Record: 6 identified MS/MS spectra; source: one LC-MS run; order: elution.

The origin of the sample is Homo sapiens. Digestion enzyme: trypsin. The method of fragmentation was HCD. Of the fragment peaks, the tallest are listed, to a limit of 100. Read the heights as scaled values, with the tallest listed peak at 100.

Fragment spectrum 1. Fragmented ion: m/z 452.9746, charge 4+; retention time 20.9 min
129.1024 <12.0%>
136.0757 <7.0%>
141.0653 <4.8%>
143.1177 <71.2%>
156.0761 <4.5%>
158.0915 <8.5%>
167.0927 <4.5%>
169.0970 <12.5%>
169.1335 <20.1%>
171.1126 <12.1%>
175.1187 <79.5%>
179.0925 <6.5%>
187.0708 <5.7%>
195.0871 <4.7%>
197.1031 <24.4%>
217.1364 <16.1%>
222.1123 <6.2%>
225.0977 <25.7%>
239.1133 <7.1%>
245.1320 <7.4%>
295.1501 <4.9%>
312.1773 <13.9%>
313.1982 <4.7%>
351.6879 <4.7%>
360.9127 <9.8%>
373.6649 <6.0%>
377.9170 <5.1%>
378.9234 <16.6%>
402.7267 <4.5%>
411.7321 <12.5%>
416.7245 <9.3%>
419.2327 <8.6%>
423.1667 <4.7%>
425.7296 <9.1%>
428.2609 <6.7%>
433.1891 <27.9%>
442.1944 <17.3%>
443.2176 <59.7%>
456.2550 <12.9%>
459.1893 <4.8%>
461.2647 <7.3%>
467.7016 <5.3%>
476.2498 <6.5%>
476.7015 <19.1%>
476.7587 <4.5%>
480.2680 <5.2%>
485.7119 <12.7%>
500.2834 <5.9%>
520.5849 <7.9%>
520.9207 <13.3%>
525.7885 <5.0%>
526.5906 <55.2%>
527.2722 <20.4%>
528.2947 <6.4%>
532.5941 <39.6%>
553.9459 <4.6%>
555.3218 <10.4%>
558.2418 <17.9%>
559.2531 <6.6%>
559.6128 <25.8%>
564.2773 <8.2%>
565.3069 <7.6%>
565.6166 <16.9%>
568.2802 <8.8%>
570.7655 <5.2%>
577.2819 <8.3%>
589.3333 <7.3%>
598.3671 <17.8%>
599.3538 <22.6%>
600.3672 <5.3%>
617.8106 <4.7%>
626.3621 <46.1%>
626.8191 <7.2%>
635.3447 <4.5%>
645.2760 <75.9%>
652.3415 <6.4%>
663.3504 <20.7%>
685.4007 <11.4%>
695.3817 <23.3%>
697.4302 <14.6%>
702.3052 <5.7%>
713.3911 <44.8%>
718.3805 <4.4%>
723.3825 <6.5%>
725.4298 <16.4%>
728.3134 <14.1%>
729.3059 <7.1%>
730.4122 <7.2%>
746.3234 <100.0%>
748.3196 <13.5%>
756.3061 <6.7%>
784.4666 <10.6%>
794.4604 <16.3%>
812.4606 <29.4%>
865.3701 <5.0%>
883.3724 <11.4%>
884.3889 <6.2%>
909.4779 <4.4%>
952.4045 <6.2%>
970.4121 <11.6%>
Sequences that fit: {"(+43.01)-AVGRLEAVSHTSDMHR": "almost certain, 99%"}
Molecular formula: C73H121N27O25S | Monoisotopic mass: 1807.8748 Da | Precursor error: -3.0 ppm
Explained peaks: y1-NH3 = 158.0915, y1 = 175.1187, y3^2 = 222.1123, y2-NH3 = 295.1501, y2 = 312.1773, internal VGR = 313.1982, y6^2 = 373.6649, y7-H2O^2 = 433.1891, y7^2 = 442.1944, y3 = 443.2176, internal GRLE = 456.2550, y8-H2O^2 = 476.7015, y8^2 = 485.7119, y14^3 = 532.5941, y4 = 558.2418, y15^3 = 565.6166, y10^2 = 570.7655, b12-NH3^2 = 617.8106, y5 = 645.2760, b6-NH3 = 652.3415, b7-NH3 = 723.3825, y6-H2O = 728.3134, y6 = 746.3234, y7-H2O = 865.3701, b9-NH3 = 909.4779, y8-H2O = 952.4045, y8 = 970.4121

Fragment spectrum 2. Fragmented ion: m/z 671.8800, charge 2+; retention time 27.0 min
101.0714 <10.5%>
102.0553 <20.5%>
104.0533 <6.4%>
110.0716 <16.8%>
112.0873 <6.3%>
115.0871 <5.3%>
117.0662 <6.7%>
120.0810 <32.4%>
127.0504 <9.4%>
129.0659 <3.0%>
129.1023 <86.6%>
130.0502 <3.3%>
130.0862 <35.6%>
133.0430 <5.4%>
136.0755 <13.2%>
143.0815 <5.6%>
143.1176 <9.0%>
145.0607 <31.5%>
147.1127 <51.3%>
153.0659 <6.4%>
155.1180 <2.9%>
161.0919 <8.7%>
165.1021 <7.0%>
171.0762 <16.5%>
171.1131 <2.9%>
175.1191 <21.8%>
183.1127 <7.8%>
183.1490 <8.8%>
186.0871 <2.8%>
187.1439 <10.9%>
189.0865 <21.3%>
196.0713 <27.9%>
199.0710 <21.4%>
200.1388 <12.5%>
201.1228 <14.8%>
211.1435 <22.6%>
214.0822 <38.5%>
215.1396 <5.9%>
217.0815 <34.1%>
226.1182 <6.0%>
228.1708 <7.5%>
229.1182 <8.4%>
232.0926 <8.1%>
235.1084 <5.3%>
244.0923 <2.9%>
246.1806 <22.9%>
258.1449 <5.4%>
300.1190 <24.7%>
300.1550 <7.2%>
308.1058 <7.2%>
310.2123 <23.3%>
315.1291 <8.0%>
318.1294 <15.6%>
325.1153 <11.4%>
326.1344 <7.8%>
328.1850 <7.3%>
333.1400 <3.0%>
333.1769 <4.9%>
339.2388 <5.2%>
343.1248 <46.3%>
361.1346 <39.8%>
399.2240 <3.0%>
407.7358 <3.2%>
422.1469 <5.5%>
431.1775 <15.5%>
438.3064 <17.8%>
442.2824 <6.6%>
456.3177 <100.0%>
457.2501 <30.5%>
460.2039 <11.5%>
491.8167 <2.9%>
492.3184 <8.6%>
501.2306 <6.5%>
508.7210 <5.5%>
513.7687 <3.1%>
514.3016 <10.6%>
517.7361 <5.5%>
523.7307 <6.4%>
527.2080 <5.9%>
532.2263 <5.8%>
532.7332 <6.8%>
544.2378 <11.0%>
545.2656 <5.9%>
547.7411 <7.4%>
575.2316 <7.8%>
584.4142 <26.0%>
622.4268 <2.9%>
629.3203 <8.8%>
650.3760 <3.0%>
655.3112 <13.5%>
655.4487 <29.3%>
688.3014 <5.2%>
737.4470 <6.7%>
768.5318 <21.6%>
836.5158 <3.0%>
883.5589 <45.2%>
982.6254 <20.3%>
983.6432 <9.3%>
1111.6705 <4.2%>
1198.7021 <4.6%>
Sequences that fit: {"(+43.01)-TSEVDLAKPLVK": "almost certain, 99%"}
Molecular formula: C59H103N15O20 | Monoisotopic mass: 1341.7504 Da | Precursor error: -3.7 ppm
Explained peaks: imm. E = 102.0553, a1 = 117.0662, y1-H2O = 129.1023, y1-NH3 = 130.0862, b1 = 145.0607, y1 = 147.1127, b2-H2O = 214.0822, y2-H2O = 228.1708, b2 = 232.0926, y2 = 246.1806, internal DLA = 300.1550, internal PLV = 310.2123, internal VDL = 328.1850, a3 = 333.1400, internal KPL = 339.2388, b3-H2O = 343.1248, b3 = 361.1346, internal VDLA = 399.2240, internal SEVD = 431.1775, y4-H2O = 438.3064, y8^2 = 442.2824, y4 = 456.3177, b4 = 460.2039, y9^2 = 491.8167, b5 = 575.2316, y5 = 584.4142, y6 = 655.4487, y7 = 768.5318, y8 = 883.5589, y9 = 982.6254, y10 = 1111.6705, y11 = 1198.7021

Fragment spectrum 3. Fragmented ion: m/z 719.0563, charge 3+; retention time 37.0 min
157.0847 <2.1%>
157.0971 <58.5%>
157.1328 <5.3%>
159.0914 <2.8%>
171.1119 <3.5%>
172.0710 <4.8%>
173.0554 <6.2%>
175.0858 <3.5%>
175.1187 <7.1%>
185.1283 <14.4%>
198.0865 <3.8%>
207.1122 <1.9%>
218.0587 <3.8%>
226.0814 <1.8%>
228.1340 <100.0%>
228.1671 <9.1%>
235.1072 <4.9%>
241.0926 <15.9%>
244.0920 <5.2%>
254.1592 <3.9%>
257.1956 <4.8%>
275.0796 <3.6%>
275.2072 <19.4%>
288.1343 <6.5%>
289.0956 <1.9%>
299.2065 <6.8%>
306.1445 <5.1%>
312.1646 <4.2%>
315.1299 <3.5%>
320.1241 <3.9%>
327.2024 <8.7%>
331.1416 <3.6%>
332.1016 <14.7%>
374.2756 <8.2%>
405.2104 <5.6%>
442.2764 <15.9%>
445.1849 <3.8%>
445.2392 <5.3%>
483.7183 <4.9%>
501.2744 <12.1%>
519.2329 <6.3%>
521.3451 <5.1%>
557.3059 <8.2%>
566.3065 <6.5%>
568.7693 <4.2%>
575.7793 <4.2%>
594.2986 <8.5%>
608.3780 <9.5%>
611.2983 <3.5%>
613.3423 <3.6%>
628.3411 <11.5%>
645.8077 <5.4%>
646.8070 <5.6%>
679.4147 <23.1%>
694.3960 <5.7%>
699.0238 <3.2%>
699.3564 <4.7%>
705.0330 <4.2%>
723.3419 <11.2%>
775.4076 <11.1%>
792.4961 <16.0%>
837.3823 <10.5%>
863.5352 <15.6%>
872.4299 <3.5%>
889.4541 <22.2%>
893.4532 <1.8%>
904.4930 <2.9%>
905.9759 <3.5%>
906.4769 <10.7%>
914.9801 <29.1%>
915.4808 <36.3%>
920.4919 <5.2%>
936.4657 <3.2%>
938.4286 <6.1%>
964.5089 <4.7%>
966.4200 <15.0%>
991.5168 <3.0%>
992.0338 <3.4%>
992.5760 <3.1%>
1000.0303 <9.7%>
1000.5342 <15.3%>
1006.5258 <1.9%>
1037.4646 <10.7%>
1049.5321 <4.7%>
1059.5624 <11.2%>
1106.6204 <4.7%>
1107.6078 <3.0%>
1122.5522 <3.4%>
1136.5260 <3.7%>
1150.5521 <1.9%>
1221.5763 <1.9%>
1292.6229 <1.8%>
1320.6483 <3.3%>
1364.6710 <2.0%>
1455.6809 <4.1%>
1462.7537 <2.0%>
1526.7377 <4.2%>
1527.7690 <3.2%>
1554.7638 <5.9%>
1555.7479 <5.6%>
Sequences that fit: {"(+43.01)-IAVPRNPEENEAIASFVKK": "almost certain, 99%"}
Molecular formula: C95H155N27O30 | Monoisotopic mass: 2154.1433 Da | Precursor error: +1.7 ppm
Explained peaks: b1 = 157.0971, internal AI-CO = 157.1328, internal AV = 171.1119, internal AI = 185.1283, internal SF-CO = 207.1122, internal EN-H2O = 226.0814, b2 = 228.1340, internal SF = 235.1072, internal EN = 244.0920, internal PR = 254.1592, y2-H2O = 257.1956, y2 = 275.2072, internal ASF-H2O = 288.1343, a3 = 299.2065, internal ASF = 306.1445, internal NEA = 315.1299, b3 = 327.2024, y3 = 374.2756, internal ASFV = 405.2104, y4 = 521.3451, internal PRNPE = 594.2986, y5 = 608.3780, b11^2 = 646.8070, y6 = 679.4147, b6 = 694.3960, internal PRNPEE = 723.3419, y7 = 792.4961, y8 = 863.5352, y16-H2O^2 = 905.9759, y16^2 = 914.9801, y16^2 isotope = 915.4808, b8 = 920.4919, y17^2 = 964.5089, y18-NH3^2 = 991.5168, y9 = 992.5760, y18^2 = 1000.0303, y18^2 isotope = 1000.5342, b9 = 1049.5321, y10 = 1106.6204, b11 = 1292.6229

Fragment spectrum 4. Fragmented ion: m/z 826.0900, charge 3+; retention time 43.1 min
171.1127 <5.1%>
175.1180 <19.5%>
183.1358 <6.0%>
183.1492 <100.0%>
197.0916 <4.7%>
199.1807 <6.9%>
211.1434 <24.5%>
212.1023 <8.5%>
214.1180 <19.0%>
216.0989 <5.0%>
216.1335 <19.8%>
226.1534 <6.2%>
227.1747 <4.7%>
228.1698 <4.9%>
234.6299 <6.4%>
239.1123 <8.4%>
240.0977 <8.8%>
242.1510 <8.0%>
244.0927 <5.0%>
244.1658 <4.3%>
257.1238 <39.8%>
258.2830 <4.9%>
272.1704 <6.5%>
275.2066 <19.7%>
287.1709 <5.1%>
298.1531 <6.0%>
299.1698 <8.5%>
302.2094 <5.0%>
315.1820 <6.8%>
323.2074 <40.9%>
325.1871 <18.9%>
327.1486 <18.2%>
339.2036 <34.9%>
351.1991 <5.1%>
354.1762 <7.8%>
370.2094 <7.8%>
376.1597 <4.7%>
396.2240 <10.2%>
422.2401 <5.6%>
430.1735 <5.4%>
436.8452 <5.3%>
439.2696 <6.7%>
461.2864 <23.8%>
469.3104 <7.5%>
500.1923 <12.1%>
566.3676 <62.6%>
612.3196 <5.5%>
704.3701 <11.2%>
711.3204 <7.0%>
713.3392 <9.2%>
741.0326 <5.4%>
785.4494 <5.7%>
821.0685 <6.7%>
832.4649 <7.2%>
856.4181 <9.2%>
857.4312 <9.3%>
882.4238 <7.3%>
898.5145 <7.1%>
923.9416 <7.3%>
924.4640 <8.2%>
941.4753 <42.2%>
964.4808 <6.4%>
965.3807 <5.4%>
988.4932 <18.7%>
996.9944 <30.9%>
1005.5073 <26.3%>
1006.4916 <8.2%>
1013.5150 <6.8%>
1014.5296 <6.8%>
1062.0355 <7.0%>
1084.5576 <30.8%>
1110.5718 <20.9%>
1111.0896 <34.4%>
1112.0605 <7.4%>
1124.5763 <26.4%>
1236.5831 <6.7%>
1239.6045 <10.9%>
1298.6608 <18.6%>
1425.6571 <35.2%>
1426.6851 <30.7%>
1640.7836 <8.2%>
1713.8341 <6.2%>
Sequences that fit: {"(+43.01)-VNPIQGLASKWDYEKNEWKK": "almost certain, 99%"}
Molecular formula: C113H170N30O33 | Monoisotopic mass: 2475.2547 Da | Precursor error: -2.6 ppm
Explained peaks: b2-H2O = 239.1123, b2-NH3 = 240.0977, internal GLA = 242.1510, b2 = 257.1238, y2 = 275.2066, internal ASK = 287.1709, internal IQG = 299.1698, internal NPI = 325.1871, internal PIQ = 339.2036, b3 = 354.1762, internal QGLA = 370.2094, internal PIQG = 396.2240, internal NEW = 430.1735, y3 = 461.2864, y5 = 704.3701, y10^2 = 713.3392, y6 = 832.4649, y13^2 = 856.4181, y15^2 = 941.4753, y16-NH3^2 = 996.9944, y16^2 = 1005.5073, y17^2 = 1062.0355, y18^2 = 1110.5718, y8 = 1124.5763, y9 = 1239.6045, y10 = 1425.6571, y12 = 1640.7836

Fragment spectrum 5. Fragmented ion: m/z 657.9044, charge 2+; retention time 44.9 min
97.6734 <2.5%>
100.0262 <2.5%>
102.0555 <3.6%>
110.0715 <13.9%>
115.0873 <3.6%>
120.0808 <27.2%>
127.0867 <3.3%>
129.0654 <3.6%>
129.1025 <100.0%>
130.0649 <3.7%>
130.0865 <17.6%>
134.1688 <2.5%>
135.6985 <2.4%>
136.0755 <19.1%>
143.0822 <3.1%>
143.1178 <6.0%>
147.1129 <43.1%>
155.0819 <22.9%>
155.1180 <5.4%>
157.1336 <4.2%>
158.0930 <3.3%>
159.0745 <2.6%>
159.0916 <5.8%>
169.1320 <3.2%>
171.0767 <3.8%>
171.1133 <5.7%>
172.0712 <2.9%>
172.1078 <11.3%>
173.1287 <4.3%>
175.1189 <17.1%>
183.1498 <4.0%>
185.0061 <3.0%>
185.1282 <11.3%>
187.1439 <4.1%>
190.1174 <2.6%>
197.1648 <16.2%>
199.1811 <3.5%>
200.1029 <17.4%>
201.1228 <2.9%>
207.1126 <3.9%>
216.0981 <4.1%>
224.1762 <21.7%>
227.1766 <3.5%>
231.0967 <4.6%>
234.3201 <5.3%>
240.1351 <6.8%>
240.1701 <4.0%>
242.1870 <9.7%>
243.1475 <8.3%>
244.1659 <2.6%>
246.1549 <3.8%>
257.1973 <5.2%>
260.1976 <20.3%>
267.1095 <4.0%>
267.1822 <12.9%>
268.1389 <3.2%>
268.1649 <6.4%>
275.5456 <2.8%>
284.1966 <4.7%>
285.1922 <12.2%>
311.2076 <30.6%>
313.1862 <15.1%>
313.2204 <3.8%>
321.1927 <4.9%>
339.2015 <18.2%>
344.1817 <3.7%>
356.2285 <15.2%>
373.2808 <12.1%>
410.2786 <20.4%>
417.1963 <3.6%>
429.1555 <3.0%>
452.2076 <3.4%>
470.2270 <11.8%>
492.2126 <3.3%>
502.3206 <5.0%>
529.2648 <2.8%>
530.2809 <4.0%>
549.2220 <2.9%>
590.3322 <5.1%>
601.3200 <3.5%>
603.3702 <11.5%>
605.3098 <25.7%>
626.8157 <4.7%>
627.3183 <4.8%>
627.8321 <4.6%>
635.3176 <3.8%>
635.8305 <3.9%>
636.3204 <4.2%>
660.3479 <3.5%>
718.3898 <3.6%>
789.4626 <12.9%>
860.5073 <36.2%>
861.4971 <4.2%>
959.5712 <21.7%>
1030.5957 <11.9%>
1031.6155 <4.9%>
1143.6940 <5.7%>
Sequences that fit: {"(+43.01)-KLAVASVTEILK": "almost certain, 99%"}
Molecular formula: C59H107N15O18 | Monoisotopic mass: 1313.7919 Da | Precursor error: +1.8 ppm
Explained peaks: imm. E = 102.0555, y1-H2O = 129.1025, y1-NH3 = 130.0865, y1 = 147.1129, b1 = 172.1078, y2-H2O = 242.1870, a2 = 257.1973, y2 = 260.1976, b2-H2O = 267.1822, b2-NH3 = 268.1649, internal LAV = 284.1966, b2 = 285.1922, b3-NH3 = 339.2015, internal TEI = 344.1817, b3 = 356.2285, y3 = 373.2808, internal SVTE = 417.1963, y4 = 502.3206, y5 = 603.3702, y7 = 789.4626, y8 = 860.5073, y9 = 959.5712, y11 = 1143.6940

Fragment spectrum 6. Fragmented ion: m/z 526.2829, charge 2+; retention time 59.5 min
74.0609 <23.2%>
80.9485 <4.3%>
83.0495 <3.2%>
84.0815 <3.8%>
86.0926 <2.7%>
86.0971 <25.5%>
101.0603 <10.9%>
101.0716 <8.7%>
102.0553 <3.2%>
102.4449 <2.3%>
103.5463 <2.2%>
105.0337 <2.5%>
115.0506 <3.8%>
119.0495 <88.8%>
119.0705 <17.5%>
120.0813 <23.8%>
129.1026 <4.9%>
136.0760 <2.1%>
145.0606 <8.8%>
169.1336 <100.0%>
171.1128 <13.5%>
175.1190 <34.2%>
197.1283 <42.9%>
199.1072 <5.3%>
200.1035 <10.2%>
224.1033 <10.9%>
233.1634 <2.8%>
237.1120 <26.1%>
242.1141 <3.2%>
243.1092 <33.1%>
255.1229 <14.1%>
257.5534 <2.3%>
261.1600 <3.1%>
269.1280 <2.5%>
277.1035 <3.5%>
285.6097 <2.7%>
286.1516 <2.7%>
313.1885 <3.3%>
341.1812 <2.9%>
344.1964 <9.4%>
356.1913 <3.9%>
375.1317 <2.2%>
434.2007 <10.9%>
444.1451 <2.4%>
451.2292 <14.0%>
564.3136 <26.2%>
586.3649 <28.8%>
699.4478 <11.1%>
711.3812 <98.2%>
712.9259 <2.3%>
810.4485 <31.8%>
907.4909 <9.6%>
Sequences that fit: {"(+43.01)-TPVFIFER": "almost certain, 99%"}
Molecular formula: C50H74N12O13 | Monoisotopic mass: 1050.5498 Da | Precursor error: +1.3 ppm
Explained peaks: imm. T = 74.0609, imm. L/I = 86.0971, imm. E = 102.0553, imm. F = 120.0813, b1 = 145.0606, y1 = 175.1190, b2-H2O = 224.1033, b2 = 242.1141, y2-H2O = 286.1516, a3 = 313.1885, b3 = 341.1812, internal PVF = 344.1964, y5^2 = 356.1913, y3-NH3 = 434.2007, y3 = 451.2292, y4 = 564.3136, y5 = 711.3812, y6 = 810.4485